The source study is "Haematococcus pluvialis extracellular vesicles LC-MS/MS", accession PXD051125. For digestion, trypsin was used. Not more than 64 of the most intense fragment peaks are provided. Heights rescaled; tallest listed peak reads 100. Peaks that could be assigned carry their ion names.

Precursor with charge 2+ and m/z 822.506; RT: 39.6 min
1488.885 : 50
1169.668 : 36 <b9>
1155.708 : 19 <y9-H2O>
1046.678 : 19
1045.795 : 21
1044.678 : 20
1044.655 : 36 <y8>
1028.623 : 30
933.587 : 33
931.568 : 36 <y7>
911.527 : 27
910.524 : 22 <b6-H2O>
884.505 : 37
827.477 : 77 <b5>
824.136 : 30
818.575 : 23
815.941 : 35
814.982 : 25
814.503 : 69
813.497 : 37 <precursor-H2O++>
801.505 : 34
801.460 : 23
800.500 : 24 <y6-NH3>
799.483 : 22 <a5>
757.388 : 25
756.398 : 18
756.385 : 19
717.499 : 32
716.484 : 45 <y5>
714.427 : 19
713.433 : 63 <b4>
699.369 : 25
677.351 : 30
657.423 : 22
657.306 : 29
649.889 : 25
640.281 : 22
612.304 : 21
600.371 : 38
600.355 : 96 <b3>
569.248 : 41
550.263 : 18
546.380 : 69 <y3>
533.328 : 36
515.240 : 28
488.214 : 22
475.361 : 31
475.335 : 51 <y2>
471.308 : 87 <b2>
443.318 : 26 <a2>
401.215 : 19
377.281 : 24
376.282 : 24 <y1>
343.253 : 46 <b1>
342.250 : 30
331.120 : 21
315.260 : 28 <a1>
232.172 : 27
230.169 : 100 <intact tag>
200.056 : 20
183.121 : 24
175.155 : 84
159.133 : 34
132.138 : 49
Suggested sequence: (tmt)-LQELNTAVAVK(tmt)
Confidence in the match: 99%
Modifications: a TMT 6/10/11-plex tag on the N-terminus and a TMT 6/10/11-plex tag on K11 | Chemical formula: C68[13C]8H132N16[15N]2O21 | Theoretical neutral mass: 1643.0024 Da | Matched intensity: 42% | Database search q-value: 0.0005 | Observed mass: 1642.997 Da | Order not fixed by the main ion series: A7-V8